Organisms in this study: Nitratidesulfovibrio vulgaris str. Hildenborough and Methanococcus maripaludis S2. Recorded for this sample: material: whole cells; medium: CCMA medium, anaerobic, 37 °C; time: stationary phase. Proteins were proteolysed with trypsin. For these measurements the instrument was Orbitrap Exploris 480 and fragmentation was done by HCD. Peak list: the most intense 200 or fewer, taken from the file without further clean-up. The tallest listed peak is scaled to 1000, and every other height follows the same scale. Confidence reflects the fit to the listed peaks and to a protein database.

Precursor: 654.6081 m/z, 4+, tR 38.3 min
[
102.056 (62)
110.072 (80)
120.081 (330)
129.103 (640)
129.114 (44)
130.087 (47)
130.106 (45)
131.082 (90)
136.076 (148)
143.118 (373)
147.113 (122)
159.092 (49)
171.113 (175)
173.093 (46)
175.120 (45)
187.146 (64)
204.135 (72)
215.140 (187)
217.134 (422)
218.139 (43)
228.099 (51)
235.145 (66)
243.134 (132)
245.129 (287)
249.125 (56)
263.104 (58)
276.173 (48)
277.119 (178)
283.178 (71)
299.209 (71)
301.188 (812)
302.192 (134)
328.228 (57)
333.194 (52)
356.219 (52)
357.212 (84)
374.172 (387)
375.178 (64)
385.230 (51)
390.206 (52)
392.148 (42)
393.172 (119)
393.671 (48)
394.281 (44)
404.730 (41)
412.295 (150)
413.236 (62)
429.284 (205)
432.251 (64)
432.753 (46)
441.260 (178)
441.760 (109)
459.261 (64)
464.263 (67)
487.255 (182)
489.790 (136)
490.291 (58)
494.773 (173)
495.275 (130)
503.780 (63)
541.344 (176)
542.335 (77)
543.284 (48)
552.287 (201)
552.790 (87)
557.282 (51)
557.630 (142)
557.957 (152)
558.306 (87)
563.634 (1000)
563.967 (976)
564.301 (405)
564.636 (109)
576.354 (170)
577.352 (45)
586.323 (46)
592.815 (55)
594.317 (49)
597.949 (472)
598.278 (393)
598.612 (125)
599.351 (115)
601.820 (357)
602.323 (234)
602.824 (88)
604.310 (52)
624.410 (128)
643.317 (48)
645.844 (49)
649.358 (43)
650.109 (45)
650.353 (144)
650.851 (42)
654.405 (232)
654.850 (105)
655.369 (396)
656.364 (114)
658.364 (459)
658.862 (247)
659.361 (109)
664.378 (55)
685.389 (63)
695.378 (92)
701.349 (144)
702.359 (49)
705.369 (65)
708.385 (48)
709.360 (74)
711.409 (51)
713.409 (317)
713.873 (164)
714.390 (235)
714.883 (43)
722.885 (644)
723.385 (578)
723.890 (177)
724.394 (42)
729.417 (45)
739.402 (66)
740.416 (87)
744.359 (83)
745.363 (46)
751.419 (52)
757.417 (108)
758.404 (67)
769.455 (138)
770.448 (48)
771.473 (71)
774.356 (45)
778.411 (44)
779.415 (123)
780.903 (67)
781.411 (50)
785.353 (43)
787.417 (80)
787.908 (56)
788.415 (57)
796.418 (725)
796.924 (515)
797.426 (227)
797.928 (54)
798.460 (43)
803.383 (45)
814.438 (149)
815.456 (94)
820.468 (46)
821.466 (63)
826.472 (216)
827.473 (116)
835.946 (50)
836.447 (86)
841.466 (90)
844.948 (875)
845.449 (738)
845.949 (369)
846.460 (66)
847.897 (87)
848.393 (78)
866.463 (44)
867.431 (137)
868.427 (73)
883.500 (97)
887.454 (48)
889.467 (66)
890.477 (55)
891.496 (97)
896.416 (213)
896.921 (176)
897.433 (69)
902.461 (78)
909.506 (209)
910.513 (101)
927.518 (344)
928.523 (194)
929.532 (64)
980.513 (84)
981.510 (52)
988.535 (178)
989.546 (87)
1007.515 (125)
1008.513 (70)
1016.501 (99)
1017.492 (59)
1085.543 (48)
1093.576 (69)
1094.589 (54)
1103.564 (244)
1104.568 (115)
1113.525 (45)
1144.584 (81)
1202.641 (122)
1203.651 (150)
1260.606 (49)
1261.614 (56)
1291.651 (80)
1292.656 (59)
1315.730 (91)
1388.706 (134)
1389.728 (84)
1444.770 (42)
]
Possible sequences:
* GLKIELDGTPFEIVDFQHFKPGK - 0.99
Modifications: none | Elemental formula: C123H187N29O34 | Matched intensity: 68% | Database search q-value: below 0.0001 | Protein match: Elongation factor P (efp, Q72BH0) | Protein positions: 10-32 | Species: Nitratidesulfovibrio vulgaris | Residues whose order the peaks leave open: G1-L2, L6-D7
Annotation:
102.056: immonium E
110.072: immonium H
120.081: immonium F
129.103: y1-H2O
130.087: y1-NH3
130.106: y1-H2O isotope
143.118: a2
147.113: y1
171.113: b2
204.135: y2
215.140: int. IE-CO
217.134: int. PF-CO
218.139: int. PF-CO isotope
243.134: int. IE
245.129: int. PF
249.125: int. FE-CO
263.104: int. DF
276.173: int. FK
277.119: int. FE
283.178: y3-H2O
299.209: b3
301.188: y3
302.192: y3 isotope
356.219: int. IEL
357.212: y6++
374.172: int. PFE
375.178: int. PFE isotope
385.230: b7++
390.206: int. FEI
394.281: b4-H2O
404.730: b8-H2O++
412.295: b4
429.284: y4
464.263: b9++
487.255: int. PFEI
494.773: y8++
495.275: y8++ isotope
503.780: b10-H2O++
541.344: b5
543.284: y9-H2O++
552.287: y9++
552.790: y9++ isotope
563.634: y14+++
563.967: y14+++ isotope
564.301: y14+++ 2nd isotope
564.636: y14+++ 3rd isotope
576.354: y5
577.352: y5 isotope
586.323: b11++
592.815: y10-H2O++
601.820: y10++
602.323: y10++ isotope
602.824: y10++ 2nd isotope
649.358: y11-H2O++
650.109: prec-H2O++++
650.353: prec-NH3++++
658.364: y11++
658.862: y11++ isotope
659.361: y11++ 2nd isotope
701.349: int. PFEIVD
713.409: y6
713.873: y12-H2O++
722.885: y12++
723.385: y12++ isotope
723.890: y12++ 2nd isotope
724.394: y12++ 3rd isotope
769.455: b7
787.417: y13-H2O++
787.908: y13-NH3++
788.415: y13-NH3++ isotope
796.418: y13++
796.924: y13++ isotope
797.426: y13++ 2nd isotope
797.928: y13++ 3rd isotope
814.438: b15++
826.472: b8
827.473: b8 isotope
835.946: y14-H2O++
836.447: y14-H2O++ isotope
841.466: y7
844.948: y14++
845.449: y14++ isotope
845.949: y14++ 2nd isotope
909.506: b9-H2O
910.513: b9-H2O isotope
927.518: b9
928.523: b9 isotope
929.532: b9 2nd isotope
988.535: y8
989.546: y8 isotope
1085.543: y9-H2O
1103.564: y9
1104.568: y9 isotope
1202.641: y10
1203.651: y10 isotope
1315.730: y11
1444.770: y12